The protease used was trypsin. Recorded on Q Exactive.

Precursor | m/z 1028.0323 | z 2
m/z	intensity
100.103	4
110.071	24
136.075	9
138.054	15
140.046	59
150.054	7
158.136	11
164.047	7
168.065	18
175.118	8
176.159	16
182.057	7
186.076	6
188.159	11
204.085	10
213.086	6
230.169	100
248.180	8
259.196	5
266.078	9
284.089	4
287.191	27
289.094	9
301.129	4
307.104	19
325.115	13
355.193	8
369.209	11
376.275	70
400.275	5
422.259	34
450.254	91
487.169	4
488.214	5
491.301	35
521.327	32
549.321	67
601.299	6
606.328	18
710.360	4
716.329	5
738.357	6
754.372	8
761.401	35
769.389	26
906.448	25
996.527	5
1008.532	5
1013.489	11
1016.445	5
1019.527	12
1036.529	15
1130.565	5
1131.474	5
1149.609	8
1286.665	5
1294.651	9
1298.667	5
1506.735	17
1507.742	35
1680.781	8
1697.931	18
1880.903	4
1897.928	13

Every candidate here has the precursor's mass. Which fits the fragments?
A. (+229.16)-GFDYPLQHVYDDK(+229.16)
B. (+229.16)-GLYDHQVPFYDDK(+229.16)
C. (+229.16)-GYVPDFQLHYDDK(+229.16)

(+229.16)-GYVPDFQLHYDDK(+229.16) (C).

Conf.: confident, 99%
Marked peaks:
* 110.071 = imm. H
* 136.075 = imm. Y
* 213.086 = int(PD)
* 230.169 = intact tag
* 259.196 = a1
* 287.191 = b1
* 301.129 = int(HY)
* 376.275 = y1
* 422.259 = a2
* 450.254 = b2
* 488.214 = int(PDFQ)
* 491.301 = y2
* 521.327 = a3
* 549.321 = b3
* 601.299 = int(PDFQL)
* 606.328 = y3
* 738.357 = int(PDFQLH)
* 761.401 = b5
* 769.389 = y4
* 906.448 = y5
* 1008.532 = a7
* 1019.527 = y6
* 1036.529 = b7
* 1130.565 = y7-NH3
* 1149.609 = b8
* 1286.665 = b9
* 1294.651 = y8
* 1506.735 = y10